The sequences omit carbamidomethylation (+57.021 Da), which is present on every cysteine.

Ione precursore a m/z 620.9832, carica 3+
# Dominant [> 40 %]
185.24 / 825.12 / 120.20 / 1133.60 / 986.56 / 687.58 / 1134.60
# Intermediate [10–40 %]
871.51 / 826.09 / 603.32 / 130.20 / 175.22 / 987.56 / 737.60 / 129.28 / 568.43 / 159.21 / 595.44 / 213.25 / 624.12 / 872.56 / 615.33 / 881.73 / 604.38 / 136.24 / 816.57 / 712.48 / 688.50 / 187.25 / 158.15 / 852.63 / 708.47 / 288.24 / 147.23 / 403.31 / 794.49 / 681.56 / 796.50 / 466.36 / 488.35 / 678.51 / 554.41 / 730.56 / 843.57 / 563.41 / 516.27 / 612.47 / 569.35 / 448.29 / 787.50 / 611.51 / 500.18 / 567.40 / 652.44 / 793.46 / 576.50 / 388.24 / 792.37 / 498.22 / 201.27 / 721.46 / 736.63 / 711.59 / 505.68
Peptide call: VLGTEDLFDYIEKYR
Conf.: 0.99
Alternatives: none close
Mods: none
Formula: C86H129N19O27
Calculated mass: 1859.9305 Da
Precursor error: -1.5 ppm
Explained intensity: 49%
Taxon: Exaiptasia diaphana
Measured neutral mass: 1859.928 Da
Order taken from the database: T4-E5, K13-Y14
Assigned peaks:
m/z 120.20: imm. F
m/z 136.24: imm. Y
m/z 158.15: y1-NH3
m/z 175.22: y1
m/z 185.24: a2
m/z 213.25: b2
m/z 448.29: y3-H2O
m/z 466.36: y3
m/z 500.18: b5
m/z 567.40: y8++
m/z 568.43: b10-H2O++
m/z 595.44: y4
m/z 615.33: b6
m/z 624.12: y9++
m/z 681.56: y10++
m/z 708.47: y5
m/z 796.50: y12++
m/z 825.12: y13++
m/z 871.51: y6
m/z 881.73: y14++
m/z 986.56: y7
m/z 987.56: y7 iso1
m/z 1133.60: y8
m/z 1134.60: y8 iso1

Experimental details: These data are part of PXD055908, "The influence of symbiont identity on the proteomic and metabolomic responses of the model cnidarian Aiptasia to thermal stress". The sample was obtained from Exaiptasia diaphana. Conditions of this sample: material: host tissue fraction (symbionts removed). Protein cleavage by trypsin. MS2 spectra: HCD, acquired on Orbitrap Fusion Lumos. The fragment scans are low resolution (about ±0.5 m/z).